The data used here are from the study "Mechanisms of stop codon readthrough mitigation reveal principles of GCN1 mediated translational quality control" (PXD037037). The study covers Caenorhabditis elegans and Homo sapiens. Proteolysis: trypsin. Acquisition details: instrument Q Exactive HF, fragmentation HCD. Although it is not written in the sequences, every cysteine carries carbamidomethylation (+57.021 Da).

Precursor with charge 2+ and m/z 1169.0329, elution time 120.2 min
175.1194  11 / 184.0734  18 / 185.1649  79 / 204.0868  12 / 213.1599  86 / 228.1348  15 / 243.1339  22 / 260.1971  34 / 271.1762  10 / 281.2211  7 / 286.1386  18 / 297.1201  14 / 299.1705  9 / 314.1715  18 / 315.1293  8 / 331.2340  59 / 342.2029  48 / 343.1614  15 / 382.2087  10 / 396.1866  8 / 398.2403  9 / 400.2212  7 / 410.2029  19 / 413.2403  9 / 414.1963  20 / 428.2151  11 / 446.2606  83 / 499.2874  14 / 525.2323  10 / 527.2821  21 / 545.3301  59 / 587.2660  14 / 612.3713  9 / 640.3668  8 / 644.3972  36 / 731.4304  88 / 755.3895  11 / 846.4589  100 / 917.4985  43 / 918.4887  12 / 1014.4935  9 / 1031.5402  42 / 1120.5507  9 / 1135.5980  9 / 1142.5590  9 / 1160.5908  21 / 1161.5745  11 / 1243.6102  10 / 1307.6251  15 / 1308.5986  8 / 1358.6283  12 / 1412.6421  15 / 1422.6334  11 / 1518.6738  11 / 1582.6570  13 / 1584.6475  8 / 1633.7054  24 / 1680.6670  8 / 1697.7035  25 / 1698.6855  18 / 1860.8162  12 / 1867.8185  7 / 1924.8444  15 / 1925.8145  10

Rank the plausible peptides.
VLEAGGLDCDM(+15.99)ENAN(+0.98)SVVDALK - 99%

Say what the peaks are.
a2 (185.16), b2 (213.16), GGL internal (228.13), LE internal (243.13), y2 (260.20), GLD internal (286.14), ENA-H2O internal (297.12), AGGL internal (299.17), LEA internal (314.17), ENA internal (315.13), y3 (331.23), b3 (342.20), GGLD internal (343.16), b4 (413.24), y4 (446.26), a6 (499.29), b6 (527.28), y5 (545.33), a7 (612.37), b7 (640.37), y6 (644.40), y7 (731.43), b8 (755.39), y8 (846.46), y9 (917.50), y10 (1031.54), y11-H2O (1142.56), y11 (1160.59), y12-CH4SO (1243.61), y12 (1307.63), y13 (1422.63), y14-CH4SO (1518.67), y14 (1582.66), y15-CH4SO (1633.71), y15-NH3 (1680.67), y15 (1697.70), y17 (1867.82), y18 (1924.84)

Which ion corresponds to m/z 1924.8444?
m/z 1924.8444 is y18: the last 18 residues (GGLDCDMENANSVVDALK), charge 1+.

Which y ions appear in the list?
y2, y3, y4, y5, y6, y7, y8, y9, y10, y11, y12, y13, y14, y15, y17 and y18.

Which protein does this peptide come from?
Large ribosomal subunit protein P2 (rplp-2.1, O01504, Caenorhabditis elegans), residues 26 to 47.

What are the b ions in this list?
b2, b3, b4, b6, b7 and b8.